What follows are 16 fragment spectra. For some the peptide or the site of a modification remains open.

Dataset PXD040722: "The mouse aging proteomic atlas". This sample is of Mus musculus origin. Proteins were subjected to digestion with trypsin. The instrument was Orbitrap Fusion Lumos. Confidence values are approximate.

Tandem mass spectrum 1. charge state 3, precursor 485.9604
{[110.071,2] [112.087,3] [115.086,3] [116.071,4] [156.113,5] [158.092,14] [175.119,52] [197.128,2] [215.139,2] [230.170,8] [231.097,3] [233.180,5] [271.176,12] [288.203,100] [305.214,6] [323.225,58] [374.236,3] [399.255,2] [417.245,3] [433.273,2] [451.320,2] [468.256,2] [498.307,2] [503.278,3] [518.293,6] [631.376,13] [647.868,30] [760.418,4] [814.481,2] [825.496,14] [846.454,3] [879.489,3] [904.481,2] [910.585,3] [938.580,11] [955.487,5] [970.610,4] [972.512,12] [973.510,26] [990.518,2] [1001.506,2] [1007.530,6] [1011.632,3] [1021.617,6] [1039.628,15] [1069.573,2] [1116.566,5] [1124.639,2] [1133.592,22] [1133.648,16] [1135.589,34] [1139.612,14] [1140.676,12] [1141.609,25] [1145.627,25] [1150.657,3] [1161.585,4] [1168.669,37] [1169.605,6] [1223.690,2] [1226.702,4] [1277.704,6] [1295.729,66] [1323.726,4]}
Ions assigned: none made
Putative IDs: no confident match

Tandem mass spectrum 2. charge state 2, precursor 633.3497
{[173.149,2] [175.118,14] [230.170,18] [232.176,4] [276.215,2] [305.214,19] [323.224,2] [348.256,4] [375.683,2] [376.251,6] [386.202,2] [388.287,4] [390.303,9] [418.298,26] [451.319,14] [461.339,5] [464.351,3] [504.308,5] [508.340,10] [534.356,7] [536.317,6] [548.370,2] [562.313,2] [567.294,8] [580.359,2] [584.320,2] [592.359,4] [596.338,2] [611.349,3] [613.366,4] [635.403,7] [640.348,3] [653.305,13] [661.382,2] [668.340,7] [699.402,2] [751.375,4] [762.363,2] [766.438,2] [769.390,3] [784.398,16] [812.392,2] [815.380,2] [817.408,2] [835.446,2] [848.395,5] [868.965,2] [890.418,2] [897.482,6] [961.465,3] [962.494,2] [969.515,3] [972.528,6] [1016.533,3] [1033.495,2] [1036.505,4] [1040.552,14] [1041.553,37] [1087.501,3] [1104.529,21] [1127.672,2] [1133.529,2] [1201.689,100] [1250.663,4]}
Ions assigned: none made
Putative IDs: no peptide assigned

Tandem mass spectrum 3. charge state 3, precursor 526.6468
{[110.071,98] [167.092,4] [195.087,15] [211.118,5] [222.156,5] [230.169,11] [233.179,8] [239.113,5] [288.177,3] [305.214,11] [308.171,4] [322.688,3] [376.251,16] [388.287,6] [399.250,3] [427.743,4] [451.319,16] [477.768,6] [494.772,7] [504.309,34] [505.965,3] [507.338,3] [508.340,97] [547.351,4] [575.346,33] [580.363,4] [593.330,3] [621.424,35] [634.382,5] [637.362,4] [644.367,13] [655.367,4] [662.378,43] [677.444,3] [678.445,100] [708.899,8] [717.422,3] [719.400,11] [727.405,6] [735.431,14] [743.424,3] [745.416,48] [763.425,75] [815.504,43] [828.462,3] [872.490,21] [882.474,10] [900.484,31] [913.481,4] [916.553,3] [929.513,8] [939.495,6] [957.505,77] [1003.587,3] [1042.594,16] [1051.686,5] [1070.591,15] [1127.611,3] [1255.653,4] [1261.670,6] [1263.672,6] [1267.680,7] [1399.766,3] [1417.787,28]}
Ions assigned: none made
Putative IDs: no peptide assigned

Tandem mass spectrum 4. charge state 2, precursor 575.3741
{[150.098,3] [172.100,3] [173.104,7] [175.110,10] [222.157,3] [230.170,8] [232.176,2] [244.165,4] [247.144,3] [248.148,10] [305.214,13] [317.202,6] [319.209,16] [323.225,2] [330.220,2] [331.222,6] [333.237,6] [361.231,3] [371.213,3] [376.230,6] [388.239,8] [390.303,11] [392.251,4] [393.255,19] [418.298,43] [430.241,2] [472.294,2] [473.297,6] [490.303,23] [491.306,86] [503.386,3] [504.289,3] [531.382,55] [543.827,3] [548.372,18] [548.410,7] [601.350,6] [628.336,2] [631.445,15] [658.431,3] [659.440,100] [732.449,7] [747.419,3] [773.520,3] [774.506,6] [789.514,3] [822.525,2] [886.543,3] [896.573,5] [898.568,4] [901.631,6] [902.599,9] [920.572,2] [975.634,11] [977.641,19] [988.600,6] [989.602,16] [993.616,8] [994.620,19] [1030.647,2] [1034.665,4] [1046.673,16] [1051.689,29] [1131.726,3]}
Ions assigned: none made
Putative IDs: no reliable match

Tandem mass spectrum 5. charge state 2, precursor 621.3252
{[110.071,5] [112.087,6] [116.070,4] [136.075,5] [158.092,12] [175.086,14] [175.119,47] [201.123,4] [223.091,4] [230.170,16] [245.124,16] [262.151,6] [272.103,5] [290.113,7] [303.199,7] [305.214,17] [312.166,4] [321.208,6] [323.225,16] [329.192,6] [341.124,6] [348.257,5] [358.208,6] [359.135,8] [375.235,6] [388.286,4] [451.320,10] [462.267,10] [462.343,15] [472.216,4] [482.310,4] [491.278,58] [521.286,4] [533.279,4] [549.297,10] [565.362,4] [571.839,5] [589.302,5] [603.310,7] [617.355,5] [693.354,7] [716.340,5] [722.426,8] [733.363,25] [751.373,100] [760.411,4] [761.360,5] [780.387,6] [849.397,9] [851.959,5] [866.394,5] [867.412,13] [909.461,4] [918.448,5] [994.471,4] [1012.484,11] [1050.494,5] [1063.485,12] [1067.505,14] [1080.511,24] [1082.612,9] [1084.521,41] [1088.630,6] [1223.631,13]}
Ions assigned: none made
Putative IDs: no reliable match

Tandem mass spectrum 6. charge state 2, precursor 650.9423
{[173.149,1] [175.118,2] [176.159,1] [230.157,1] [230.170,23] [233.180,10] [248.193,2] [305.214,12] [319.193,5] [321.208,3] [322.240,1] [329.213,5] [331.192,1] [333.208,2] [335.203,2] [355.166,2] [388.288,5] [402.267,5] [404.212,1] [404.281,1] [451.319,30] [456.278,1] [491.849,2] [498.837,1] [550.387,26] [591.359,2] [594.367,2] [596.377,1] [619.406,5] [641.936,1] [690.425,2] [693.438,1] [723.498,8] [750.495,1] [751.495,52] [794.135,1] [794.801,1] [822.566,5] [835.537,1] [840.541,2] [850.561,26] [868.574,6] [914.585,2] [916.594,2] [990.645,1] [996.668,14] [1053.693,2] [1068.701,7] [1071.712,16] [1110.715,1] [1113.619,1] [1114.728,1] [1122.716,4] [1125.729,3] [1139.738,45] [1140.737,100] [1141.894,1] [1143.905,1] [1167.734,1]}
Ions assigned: none made
Putative IDs: no confident match

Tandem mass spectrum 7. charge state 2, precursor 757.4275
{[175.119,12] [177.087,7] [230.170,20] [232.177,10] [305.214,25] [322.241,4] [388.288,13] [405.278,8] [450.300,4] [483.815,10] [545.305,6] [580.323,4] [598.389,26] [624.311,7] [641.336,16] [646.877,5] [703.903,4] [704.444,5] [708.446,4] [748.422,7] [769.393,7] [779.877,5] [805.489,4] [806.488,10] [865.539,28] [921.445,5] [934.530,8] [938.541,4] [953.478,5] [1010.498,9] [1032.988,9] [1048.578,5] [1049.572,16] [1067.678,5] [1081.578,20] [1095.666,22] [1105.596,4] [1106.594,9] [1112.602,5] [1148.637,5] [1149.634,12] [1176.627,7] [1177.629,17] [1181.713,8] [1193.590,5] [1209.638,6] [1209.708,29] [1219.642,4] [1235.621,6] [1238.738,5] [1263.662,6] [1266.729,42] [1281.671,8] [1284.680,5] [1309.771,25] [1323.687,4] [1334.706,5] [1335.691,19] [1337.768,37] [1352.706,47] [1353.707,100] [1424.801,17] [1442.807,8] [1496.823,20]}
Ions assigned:
y2+ 177.09
y8+ 1081.58
b4+ 1095.67
b5+ 1209.71
b6+ 1266.73
b7+ 1337.77
b8+ 1424.80
b8-H2O++ 703.90
a1+ 405.28
a4+ 1067.68
a5+ 1181.71
a6+ 1238.74
a7+ 1309.77
prec-H2O++ 748.42
cleaved tag 305.21
Putative IDs: {"(tmtpro)-QK(tmtpro)TENGASA": "likely, 75%"}

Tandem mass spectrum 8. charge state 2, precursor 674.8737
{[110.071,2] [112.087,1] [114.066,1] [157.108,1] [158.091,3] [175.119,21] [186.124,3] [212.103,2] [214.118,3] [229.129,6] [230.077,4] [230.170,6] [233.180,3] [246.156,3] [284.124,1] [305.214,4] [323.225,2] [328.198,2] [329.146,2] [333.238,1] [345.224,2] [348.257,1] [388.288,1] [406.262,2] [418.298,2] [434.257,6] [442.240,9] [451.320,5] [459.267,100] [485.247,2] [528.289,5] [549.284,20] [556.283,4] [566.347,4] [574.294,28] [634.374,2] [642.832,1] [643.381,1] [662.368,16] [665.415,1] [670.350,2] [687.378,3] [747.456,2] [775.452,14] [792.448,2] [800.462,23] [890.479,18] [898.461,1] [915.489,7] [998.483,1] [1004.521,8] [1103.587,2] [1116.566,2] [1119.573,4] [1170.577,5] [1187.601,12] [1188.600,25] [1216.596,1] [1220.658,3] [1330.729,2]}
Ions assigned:
y1+ 175.12
y3+ 345.22
y4+ 459.27
y5+ 574.29
b1+ 418.30
b4+ 775.45
b5+ 890.48
b6+ 1004.52
y1-H2O+ 157.11
y1-NH3+ 158.09
y3-NH3+ 328.20
y4-NH3+ 442.24
y5-H2O+ 556.28
a4+ 747.46
int. DN 230.08
imm(R-NH3) 112.09
cleaved tag 305.21
Putative IDs: {"(tmtpro)-LEVEDNAVR": "toss-up, 55%", "(tmtpro)-LEVEDNVAR": "long shot, 15%"}

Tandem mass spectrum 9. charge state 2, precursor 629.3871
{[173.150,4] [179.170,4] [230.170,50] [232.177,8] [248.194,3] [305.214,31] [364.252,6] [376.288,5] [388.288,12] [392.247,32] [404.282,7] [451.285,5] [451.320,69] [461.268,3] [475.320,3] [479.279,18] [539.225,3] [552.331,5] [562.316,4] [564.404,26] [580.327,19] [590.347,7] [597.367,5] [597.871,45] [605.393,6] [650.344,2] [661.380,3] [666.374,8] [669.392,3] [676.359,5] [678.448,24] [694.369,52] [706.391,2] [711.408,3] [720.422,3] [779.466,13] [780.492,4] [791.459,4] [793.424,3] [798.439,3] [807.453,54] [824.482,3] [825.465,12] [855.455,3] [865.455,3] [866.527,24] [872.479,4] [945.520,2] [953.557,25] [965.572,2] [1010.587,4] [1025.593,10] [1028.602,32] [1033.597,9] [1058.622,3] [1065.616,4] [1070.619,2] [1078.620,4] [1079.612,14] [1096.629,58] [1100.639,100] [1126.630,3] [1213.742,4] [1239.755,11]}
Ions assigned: none made
Putative IDs: none found

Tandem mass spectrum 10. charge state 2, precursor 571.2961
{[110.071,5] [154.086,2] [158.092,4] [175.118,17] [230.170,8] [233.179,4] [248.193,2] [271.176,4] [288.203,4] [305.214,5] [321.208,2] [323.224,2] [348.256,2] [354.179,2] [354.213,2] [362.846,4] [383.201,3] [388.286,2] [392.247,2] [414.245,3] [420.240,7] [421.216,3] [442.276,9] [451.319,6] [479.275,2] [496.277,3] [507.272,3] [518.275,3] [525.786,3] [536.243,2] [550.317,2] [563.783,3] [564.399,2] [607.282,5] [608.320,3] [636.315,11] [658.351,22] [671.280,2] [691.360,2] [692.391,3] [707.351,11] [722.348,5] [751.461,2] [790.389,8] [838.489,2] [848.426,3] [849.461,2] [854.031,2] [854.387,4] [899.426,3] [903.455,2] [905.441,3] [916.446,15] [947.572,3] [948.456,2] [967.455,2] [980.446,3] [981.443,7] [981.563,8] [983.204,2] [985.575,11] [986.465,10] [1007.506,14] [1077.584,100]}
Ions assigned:
y1+ 175.12
y2+ 288.20
y6+ 722.35
b1+ 420.24
b2+ 507.27
b3+ 636.32
b4+ 707.35
b5+ 854.39
y1-NH3+ 158.09
y2-NH3+ 271.18
y4-CH4SO+ 442.28
y6-CH4SO+ 658.35
b5-CH4SO+ 790.39
a1+ 392.25
a2+ 479.28
a3+ 608.32
cleaved tag 305.21
Putative IDs: {"(tmtpro)-DSEAM(ox)LR": "very likely, 90%"}
Monoisotopic mass: 1140.5770 Da; Taxon: Mus musculus

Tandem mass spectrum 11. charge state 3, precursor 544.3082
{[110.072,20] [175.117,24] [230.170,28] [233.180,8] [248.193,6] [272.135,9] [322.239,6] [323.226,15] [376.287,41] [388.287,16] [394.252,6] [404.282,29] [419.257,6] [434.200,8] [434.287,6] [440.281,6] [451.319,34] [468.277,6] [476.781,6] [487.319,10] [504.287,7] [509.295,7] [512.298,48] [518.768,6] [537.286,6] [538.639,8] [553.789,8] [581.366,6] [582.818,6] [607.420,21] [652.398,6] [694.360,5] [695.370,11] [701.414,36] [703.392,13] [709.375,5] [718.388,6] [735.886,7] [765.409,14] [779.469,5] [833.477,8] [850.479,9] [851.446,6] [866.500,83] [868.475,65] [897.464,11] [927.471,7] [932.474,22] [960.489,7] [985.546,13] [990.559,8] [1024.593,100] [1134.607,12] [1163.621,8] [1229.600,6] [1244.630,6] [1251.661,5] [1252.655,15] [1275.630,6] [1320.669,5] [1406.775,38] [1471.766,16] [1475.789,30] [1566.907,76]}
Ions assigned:
y1+ 451.32
y2+ 607.42
y4+ 779.47
y5+ 866.50
b1+ 404.28
b4+ 765.41
b2-CH4SO+ 487.32
b4-CH4SO+ 701.41
b7-CH4SO+ 960.49
a1+ 376.29
Putative IDs: {"(tmtpro)-VM(ox)VDSGDRK(tmtpro)": "likely, 70%"}

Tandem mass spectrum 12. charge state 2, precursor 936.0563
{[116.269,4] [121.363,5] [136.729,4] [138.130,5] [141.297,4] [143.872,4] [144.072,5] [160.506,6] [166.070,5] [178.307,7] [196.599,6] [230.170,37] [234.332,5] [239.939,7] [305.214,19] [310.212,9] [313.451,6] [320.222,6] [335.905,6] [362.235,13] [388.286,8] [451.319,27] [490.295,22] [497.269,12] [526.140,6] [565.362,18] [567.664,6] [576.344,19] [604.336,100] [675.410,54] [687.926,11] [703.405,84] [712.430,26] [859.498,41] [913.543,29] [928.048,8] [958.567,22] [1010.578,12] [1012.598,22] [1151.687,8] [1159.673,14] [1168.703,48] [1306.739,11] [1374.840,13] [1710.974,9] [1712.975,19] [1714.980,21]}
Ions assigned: none made
Putative IDs: unidentified

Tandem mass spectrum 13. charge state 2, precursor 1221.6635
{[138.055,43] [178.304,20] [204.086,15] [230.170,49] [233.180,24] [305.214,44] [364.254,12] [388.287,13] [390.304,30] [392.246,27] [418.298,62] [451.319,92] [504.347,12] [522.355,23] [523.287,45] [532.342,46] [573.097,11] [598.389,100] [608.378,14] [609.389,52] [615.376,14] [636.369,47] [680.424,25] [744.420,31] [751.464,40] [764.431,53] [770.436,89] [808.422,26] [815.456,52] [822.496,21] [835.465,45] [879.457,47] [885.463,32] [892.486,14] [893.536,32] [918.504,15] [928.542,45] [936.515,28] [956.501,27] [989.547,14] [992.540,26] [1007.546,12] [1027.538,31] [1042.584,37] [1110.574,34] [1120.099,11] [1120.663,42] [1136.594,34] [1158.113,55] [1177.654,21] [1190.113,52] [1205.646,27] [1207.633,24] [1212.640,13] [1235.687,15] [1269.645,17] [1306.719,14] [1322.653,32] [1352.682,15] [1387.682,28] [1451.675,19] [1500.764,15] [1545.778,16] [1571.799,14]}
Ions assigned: none made
Putative IDs: no confident match

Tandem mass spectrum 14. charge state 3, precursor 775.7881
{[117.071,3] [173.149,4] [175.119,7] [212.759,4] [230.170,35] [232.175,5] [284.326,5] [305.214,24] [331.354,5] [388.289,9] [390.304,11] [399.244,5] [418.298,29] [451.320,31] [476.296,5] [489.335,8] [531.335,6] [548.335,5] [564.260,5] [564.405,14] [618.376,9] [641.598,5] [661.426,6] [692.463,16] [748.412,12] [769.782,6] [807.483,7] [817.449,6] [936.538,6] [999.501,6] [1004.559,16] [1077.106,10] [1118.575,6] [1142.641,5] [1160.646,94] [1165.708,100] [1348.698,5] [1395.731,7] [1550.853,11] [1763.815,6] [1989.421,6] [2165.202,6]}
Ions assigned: none made
Putative IDs: no reliable match

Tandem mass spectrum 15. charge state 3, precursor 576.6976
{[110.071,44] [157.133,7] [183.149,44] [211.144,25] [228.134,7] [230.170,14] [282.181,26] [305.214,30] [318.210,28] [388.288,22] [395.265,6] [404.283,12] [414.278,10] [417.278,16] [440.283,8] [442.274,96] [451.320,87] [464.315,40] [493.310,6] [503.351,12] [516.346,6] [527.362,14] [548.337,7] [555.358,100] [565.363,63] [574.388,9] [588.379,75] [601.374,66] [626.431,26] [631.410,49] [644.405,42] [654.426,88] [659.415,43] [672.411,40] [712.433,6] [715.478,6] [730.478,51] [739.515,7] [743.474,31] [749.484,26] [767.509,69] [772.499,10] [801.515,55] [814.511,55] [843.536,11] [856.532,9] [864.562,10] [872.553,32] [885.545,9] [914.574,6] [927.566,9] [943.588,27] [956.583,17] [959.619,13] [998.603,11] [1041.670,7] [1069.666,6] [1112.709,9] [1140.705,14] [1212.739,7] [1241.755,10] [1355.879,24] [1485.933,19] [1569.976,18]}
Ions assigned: none made
Putative IDs: no peptide assigned

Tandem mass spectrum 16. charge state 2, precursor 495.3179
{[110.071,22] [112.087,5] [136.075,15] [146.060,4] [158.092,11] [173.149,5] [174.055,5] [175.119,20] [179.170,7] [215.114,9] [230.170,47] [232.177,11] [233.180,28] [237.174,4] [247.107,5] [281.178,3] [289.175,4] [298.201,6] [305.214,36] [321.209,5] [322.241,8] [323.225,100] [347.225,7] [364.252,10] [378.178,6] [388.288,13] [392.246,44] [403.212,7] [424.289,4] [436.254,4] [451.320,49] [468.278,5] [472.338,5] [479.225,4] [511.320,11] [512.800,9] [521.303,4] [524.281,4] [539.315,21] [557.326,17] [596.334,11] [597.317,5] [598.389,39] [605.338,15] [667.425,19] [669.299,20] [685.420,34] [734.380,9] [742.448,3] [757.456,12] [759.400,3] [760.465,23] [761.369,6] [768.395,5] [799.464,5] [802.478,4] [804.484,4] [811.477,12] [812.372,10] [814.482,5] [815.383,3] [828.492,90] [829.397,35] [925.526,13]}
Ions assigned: none made
Putative IDs: no reliable match